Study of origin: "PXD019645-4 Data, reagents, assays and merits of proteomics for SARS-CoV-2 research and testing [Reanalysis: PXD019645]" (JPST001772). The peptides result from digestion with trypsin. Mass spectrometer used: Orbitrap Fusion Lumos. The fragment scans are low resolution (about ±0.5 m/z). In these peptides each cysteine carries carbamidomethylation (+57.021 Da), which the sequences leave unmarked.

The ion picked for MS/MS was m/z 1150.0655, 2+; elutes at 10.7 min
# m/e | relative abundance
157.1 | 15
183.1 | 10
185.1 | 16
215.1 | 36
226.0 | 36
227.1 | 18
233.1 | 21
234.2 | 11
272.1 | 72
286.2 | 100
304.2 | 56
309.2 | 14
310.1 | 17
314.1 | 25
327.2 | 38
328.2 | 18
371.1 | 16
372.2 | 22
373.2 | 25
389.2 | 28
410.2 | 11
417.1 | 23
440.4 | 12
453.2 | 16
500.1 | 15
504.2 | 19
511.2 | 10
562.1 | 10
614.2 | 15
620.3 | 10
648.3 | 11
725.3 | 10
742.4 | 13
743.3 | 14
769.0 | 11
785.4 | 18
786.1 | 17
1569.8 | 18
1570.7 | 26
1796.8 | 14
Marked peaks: y2 272.1 | y3 371.1 | y4 500.1 | y5 614.2 | y6 742.4 | y14 1569.8 | y14^2 785.4 | b2 233.1 | b3 304.2 | b4 417.1 | b5 504.2 | y1-H2O 157.1 | y6-NH3 725.3 | b2-H2O 215.1 | b3-H2O 286.2 | a4 389.2
Possible sequences:
1) MTAISPEPQTLASTEQNEVPR (0.99)
Mods: none; Precursor error: +0.1 ppm; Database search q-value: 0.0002; Observed mass: 2298.116 Da; Residues whose order the peaks leave open: M1-T2, P6-E7, P8-E15, P20-R21